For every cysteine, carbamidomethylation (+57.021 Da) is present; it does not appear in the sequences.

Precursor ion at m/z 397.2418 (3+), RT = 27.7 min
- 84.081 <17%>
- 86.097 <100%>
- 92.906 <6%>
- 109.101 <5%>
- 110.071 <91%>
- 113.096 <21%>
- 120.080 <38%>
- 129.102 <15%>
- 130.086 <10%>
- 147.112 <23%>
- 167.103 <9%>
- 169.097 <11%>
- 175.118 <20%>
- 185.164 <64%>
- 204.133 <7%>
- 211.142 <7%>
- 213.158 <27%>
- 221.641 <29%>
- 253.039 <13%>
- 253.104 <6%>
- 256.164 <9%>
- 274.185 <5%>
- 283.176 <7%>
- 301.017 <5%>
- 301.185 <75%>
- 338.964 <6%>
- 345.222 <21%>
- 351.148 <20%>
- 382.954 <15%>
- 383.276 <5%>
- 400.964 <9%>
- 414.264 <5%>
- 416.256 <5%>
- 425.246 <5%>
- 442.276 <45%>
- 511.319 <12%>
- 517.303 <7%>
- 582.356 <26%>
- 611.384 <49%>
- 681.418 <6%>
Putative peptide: RLLLDHPAVR (confident, 99%)
Mods: none | Chemical formula: C53H92N18O13 | Theoretical neutral mass: 1188.7091 Da | Precursor mass error: -4.7 ppm | Share of listed intensity explained: 45% | Backbone bonds with an ion: 7 of 9 | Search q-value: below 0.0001 | Residues the ladder does not order: L4-D5
Marked peaks:
m/z 175.118: y1 +R
m/z 274.185: y2 +V
m/z 345.222: y3 +A
m/z 442.276: y4 +P
m/z 221.641: y4^2
m/z 517.303: y9^2
m/z 383.276: b3 +RLL
m/z 611.384: b5 +LD
m/z 425.246: y4-NH3
m/z 169.097: int PA
m/z 86.097: imm L/I
m/z 110.071: imm H

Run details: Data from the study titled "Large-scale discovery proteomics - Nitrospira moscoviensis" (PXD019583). Source species: Nitrospira moscoviensis. Sample details: run type: fraction series; strain: M-1; genome: NZ_CP011801.1; material: cells; medium: NOB mineral salts medium with nitrite; setting: membrane bioreactor, steady state; extract: soluble protein fraction, high pH reversed-phase fractionated; fraction: high pH fraction 6. Proteins were digested with trypsin. Analysis was carried out on Q Exactive.